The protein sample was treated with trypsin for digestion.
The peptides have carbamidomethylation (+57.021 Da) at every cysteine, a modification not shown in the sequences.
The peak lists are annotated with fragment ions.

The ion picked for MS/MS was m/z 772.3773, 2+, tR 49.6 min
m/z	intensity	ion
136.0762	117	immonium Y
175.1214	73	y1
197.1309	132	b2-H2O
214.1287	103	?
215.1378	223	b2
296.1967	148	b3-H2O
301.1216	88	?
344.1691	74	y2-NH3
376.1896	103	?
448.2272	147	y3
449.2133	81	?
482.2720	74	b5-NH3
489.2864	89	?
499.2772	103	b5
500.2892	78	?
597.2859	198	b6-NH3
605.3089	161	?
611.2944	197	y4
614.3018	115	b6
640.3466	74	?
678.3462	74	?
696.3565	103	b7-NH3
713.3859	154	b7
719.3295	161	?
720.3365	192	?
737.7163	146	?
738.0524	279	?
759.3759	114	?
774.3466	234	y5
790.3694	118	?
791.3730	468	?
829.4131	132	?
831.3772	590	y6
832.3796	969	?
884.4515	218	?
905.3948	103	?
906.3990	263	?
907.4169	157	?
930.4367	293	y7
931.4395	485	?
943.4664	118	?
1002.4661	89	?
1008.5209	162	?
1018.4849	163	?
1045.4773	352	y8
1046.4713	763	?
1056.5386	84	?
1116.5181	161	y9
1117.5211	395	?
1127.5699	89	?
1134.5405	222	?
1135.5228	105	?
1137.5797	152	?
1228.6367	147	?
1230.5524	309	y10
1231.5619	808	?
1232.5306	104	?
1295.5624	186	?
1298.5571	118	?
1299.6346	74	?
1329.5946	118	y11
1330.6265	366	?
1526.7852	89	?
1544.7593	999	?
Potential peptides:
1. LTVNADVGYYSWR - 0.99
Formula: C71H102N18O21 | Error: -4.3 ppm | Matched intensity: 28% | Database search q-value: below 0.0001 | Measured neutral mass: 1542.740 Da